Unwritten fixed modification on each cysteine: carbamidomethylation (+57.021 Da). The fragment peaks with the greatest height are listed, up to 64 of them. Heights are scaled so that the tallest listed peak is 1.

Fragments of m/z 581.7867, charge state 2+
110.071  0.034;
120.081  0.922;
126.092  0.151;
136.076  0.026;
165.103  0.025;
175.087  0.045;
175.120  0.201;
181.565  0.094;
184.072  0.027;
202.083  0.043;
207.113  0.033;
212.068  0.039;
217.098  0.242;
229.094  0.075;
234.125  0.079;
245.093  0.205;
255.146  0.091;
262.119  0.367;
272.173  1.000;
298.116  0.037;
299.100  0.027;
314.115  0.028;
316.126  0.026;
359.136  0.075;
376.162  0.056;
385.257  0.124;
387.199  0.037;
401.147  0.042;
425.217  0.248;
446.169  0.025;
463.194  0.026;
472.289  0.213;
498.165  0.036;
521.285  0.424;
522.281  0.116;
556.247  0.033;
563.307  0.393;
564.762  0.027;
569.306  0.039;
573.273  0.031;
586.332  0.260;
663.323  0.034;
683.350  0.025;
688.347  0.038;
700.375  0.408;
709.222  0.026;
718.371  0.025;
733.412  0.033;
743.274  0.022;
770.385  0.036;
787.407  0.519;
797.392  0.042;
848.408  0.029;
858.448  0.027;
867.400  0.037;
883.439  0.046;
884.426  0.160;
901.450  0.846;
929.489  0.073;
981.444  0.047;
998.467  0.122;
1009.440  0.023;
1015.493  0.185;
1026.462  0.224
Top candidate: FNNSNNSIPR
Probability: 99%
Mods: none
Formula: C48H75N17O17
Monoisotopic mass: 1161.5527 Da
Error: +5.3 ppm
Intensity explained: 69%
Neutral mass: 1161.559 Da
Order not shown by the fragments: none
Interpreted peaks:
120.081 immonium F
175.120 y(1)
184.072 NS-H2O internal
202.083 NS internal
229.094 NN internal
234.125 a(2)
245.093 b(2)-NH3
255.146 y(2)-NH3
262.119 b(2)
272.173 y(2)
298.116 NNS-H2O internal
316.126 NNS internal
359.136 b(3)-NH3
376.162 b(3)
385.257 y(3)
446.169 b(4)-NH3
463.194 b(4)
472.289 y(4)
569.306 y(5)-NH3
573.273 prec-NH3++
586.332 y(5)
683.350 y(6)-NH3
700.375 y(6)
770.385 y(7)-NH3
787.407 y(7)
883.439 y(8)-H2O
884.426 y(8)-NH3
901.450 y(8)
998.467 y(9)-NH3
1015.493 y(9)

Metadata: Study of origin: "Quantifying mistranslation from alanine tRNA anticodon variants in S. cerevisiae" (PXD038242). The origin of the sample is Saccharomyces cerevisiae. Bead-beating lysis, reduction/alkylation, LysC digestion (or Sulfo-NHS acetylation plus trypsin for Lys variants), C18 stage-tip desalting; C18 nanoLC 95-min gradient, Orbitrap Eclipse data-dependent HCD MS/MS. Sample details: material: cells; medium: medium lacking leucine and uracil. Protein digestion was performed with trypsin. Precursors were fragmented using HCD; instrument: Orbitrap Eclipse.